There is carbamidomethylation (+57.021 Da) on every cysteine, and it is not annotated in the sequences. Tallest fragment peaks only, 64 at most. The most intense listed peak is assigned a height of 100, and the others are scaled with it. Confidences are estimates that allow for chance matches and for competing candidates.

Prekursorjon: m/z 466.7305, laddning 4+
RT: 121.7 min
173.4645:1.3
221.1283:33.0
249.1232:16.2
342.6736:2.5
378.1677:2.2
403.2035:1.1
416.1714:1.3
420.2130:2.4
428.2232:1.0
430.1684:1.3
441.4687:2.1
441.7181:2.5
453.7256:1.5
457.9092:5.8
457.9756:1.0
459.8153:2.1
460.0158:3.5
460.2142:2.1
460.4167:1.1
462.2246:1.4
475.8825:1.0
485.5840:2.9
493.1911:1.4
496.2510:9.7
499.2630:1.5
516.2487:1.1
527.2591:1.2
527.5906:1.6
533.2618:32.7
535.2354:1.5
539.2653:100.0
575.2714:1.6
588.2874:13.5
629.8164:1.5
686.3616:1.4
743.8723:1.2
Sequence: TFEDIARAFEGQAHSGK, secure
Mods: none; Chemical formula: C81H122N24O27; Mass error: +0.9 ppm; Intensity explained: 77%; Bonds covered: 9 of 16; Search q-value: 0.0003; Stretches of unproven order: A6-R7, A8-E10, G11-Q12, H14-K17
Explained peaks: 428.2232 y4, 499.2630 y5, 342.6736 y7(2+), 516.2487 y10(2+), 629.8164 y12(2+), 420.2130 y12(3+), 686.3616 y13(2+), 457.9092 y13(3+), 743.8723 y14(2+), 496.2510 y14(3+), 539.2653 y15(3+), 588.2874 y16(3+), 441.4687 y16(4+), 249.1232 b2, 378.1677 b3, 493.1911 b4, 221.1283 a2, 462.2246 prec-H2O(4+), 441.7181 y16(4+) isotope

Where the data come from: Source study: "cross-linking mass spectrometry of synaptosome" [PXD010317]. Sample organism: Mus musculus. Cross-linking mass spectrometry with the MS-cleavable cross-linker DSSO was used to map protein-protein interactions and complex architecture in synaptosome and microsome fractions from mouse hippocampus and cerebellum. Each preparation was fractionated by strong cation exchange and the later, higher-charged fractions were analysed by LC-MS. Sample details: run type: fraction series; strain: C57BL/6; material: hippocampus; extract: synaptosome fraction; treatment: DSSO cross-linking; fraction: SCX fraction 18. Protease: trypsin. Instrument = LTQ Orbitrap Elite; fragmentation = CID.